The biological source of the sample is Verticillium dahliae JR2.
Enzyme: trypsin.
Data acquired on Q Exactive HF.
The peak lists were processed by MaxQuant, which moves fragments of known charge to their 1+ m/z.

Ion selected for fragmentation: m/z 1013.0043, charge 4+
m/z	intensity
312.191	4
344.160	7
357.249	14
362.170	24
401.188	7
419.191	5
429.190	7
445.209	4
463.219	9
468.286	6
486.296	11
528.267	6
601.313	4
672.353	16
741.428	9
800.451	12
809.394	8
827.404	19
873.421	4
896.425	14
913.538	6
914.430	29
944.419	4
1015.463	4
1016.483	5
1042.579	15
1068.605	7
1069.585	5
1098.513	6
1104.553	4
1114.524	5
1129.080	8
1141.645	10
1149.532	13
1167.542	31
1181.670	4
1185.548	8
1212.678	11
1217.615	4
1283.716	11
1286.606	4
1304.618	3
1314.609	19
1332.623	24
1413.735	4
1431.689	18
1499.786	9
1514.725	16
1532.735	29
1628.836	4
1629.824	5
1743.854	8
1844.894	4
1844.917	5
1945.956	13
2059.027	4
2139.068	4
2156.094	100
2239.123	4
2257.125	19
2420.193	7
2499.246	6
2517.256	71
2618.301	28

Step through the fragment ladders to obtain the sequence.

From precursor m/z 1013.0043 and charge 4+, the neutral mass comes to 4047.988 Da.

y series from the C-terminal end, starting value H2O + H+ (19.018):
y ion 357.249: +338.231 = unidentified residues
y ion 486.296: +129.047 = E
y ion 601.313: +115.017 = D
y ion 672.353: +71.040 = A
y ion 800.451: +128.098 = K
y ion 913.538: +113.087 = L/I
y ion 1042.579: +129.041 = E
y ion 1141.645: +99.066 = V
y ion 1212.678: +71.033 = A
y ion 1283.716: +71.038 = A
y ion 1499.786: +216.070 = a gap, perhaps D + T, or E + S
y ion 1628.836: +129.050 = E
y ion 1743.854: +115.018 = D
y ion 1844.917: +101.063 = T
y ion 1945.956: +101.039 = T
y ion 2059.027: +113.071 = L/I
y ion 2156.094: +97.067 = P
y ion 2257.125: +101.031 = T
y ion 2420.193: +163.068 = Y
y ion 2517.256: +97.063 = P
y ion 2618.301: +101.045 = T
Gap from the last y ion to MH+: 1430.69 = unidentified residues

From a start of one proton (1.007), the b ions read from the N-terminal end:
b ion 429.190: +428.183 = unidentified residues
b ion 827.404: +398.214 = unidentified residues
b ion 914.430: +87.026 = S
b ion 1098.513: +184.083 = a gap, perhaps P + S
b ion 1185.548: +87.035 = S
b ion 1332.623: +147.075 = F
b ion 1431.689: +99.066 = V
b ion 1532.735: +101.046 = T

Putting the steps together: [gap 428.183][gap 398.214]S[gap 184.083]SFVTPYTPLTTDE[gap 216.070]AAVELKADE[gap 338.231]. This is not a full sequence. Mass does not tell L from I, so L stands for either.

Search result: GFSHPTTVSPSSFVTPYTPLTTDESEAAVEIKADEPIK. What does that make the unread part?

428.183 Da is GFSH, whose residues add up to 428.181.
398.214 Da is PTTV, whose residues add up to 398.217.
184.083 Da is PS, whose residues add up to 184.085.
216.070 Da is SE, whose residues add up to 216.075.
338.231 Da is PIK, whose residues add up to 338.232.
Whole peptide: calculated 4047.984 Da, measured 4047.988.

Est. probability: 99%
Explained peaks: 312.191 (int. TPL), 344.160 (int. TPY-H2O), 357.249 (y3), 362.170 (int. TPY), 419.191 (int. PSSF), 429.190 (b4), 463.219 (int. TPYT), 468.286 (y4-H2O), 486.296 (y4), 528.267 (int. PLTTD), 601.313 (y5), 672.353 (y6), 800.451 (y7), 809.394 (b8-H2O), 827.404 (b8), 896.425 (b9-H2O), 913.538 (y8), 914.430 (b9), 1042.579 (y9), 1098.513 (b11), 1129.080 (y21^2), 1141.645 (y10), 1167.542 (b12-H2O), 1185.548 (b12), 1212.678 (y11), 1283.716 (y12), 1304.618 (a13), 1314.609 (b13-H2O), 1332.623 (b13), 1431.689 (b14), 1499.786 (y14), 1514.725 (b15-H2O), 1532.735 (b15), 1628.836 (y15), 1743.854 (y16), 1844.917 (y17), 1945.956 (y18), 2059.027 (y19), 2139.068 (y20-NH3), 2156.094 (y20), 2239.123 (y21-H2O), 2257.125 (y21), 2420.193 (y22), 2499.246 (y23-H2O), 2517.256 (y23), 2618.301 (y24)